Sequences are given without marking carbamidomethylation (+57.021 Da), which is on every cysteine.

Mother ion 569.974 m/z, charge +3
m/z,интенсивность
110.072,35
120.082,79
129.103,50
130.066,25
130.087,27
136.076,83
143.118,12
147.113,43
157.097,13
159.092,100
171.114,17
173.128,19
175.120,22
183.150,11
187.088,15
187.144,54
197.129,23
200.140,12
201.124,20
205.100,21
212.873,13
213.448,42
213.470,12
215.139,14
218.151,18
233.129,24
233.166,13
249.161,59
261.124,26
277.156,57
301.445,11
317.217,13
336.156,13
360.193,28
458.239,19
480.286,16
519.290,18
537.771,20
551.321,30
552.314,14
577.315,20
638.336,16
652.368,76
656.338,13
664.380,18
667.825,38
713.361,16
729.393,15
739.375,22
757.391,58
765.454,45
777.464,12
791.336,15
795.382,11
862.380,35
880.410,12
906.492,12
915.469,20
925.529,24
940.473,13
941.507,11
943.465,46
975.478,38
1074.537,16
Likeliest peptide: IDRPSSTWLTAYVAK
Estimated probability: 0.99
Modified residues: none
Molecular formula: C78H122N20O23
Calculated mass: 1706.8992 Da
Explained intensity: 43%
Bonds covered: 9 of 14
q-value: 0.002
Source protein: Complement C3a.1 precursor (c3a.1, A0A8M1P7C1)
Taxon: Danio rerio
Observed mass: 1706.900 Da
Cleavage: one end was not made by the enzyme
What each peak is: 147.113 is y1; 218.151 is y2; 317.217 is y3; 480.286 is y4; 551.321 is y5; 652.368 is y6; 765.454 is y7; 656.338 is b6; 757.391 is b7; 943.465 is b8; 129.103 is y1-H2O; 130.087 is y1-NH3; 200.140 is y2-H2O; 233.129 is b4-NH3++; 739.375 is b7-H2O; 201.124 is a2; 729.393 is a7; 915.469 is a8; 336.156 is internal TAY; 136.076 is Imm-Y; 159.092 is Imm-W

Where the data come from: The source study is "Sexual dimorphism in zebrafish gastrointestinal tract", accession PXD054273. The sample was taken from Danio rerio. Label-free proteomics of the zebrafish gastrointestinal tract to identify proteins underlying sexual dimorphism in digestion, absorption and drug metabolism. Sample details: material: gastrointestinal tract. Proteolysis was carried out with trypsin. Note that the data were acquired on Q Exactive HF with HCD fragmentation.